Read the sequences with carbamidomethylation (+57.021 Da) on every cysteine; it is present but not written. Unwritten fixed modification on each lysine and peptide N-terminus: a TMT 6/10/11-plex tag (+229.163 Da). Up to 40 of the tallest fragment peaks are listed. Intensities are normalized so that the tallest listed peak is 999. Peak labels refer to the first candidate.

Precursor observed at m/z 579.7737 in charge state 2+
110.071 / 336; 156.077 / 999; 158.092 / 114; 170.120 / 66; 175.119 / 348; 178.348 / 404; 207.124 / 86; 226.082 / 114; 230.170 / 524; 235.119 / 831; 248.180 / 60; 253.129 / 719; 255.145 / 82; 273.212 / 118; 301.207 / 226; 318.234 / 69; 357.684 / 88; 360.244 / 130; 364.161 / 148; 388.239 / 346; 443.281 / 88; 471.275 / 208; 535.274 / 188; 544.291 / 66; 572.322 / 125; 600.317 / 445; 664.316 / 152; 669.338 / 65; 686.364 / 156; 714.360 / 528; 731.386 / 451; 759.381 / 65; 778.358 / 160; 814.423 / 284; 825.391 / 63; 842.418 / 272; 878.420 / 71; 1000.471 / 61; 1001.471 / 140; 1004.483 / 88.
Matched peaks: y1 +H at 156.077, y2 +P at 253.129, b1 +A at 301.207, b2 +S at 388.239, b3 +M[Oxidation] at 535.274, b4 +E at 664.316, b5 +N at 778.358, y2-H2O at 235.119, y3-NH3 at 364.161, b3-CH4SO at 471.275, b4-CH4SO at 600.317, b5-CH4SO at 714.360, b6-CH4SO at 842.418, a1 at 273.212, a2 at 360.244, imm H at 110.071, intact tag at 230.170
Putative IDs:
1. ASM[Oxidation]ENQPH, probability 99%
Elemental formula: C44[13C]4H76N13[15N]O17S; Calculated mass: 1157.5338 Da; Error: -0.8 ppm; Intensity explained: 67%; Bonds covered: 7 of 7; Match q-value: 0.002; Protein: Fatty acid CoA ligase Acsl3 (ACSL3, O95573); Location: 266-273; Measured neutral mass: 1157.533 Da; Peptide ends: one end was not made by the enzyme

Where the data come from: The study's record names Homo sapiens and Mus musculus. Cryo-pulverized tumors lysed in 8M urea, LysC/trypsin digested, TMT11 labelled, high-pH RP fractionated (96 to 25 fractions); Fe-NTA phosphopeptide enrichment; Easy-nLC 1200 with Orbitrap Fusion Lumos, HCD. Sample details: material: patient-derived xenograft tumor; clinical group: ER-positive breast cancer; fraction: 05. The proteins underwent trypsin digestion. Fragmentation was done with HCD.